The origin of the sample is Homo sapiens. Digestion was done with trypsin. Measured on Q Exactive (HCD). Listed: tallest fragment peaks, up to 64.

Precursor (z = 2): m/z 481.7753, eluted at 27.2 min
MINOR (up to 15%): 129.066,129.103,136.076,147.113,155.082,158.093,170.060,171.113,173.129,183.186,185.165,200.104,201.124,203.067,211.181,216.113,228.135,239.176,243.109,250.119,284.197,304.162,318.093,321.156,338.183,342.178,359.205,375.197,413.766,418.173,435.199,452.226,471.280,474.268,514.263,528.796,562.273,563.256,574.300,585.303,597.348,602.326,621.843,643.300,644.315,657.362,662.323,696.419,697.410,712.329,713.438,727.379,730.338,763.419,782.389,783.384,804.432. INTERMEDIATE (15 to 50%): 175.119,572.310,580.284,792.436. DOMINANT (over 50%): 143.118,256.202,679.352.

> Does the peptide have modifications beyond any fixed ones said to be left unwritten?
Yes. Present: carbamidomethylation on the N-terminus.

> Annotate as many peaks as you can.
y1 +R 175.119
y2 +Y 338.183
y3 +N 452.226
y4 +Q 580.284
y5 +V 679.352
y6 +L 792.436
b1 +[+57.0215]-L 171.113
b2 +L 284.197
y1-NH3 158.093
y2-NH3 321.156
y3-NH3 435.199
y4-H2O 562.273
y4-NH3 563.256
y5-NH3 662.323
a1 143.118
a2 256.202
internal VQ 228.135
internal QN 243.109
internal VQN 342.178
imm. Y 136.076

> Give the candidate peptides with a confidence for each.
[+57.0215]-LLVQNYR, 0.90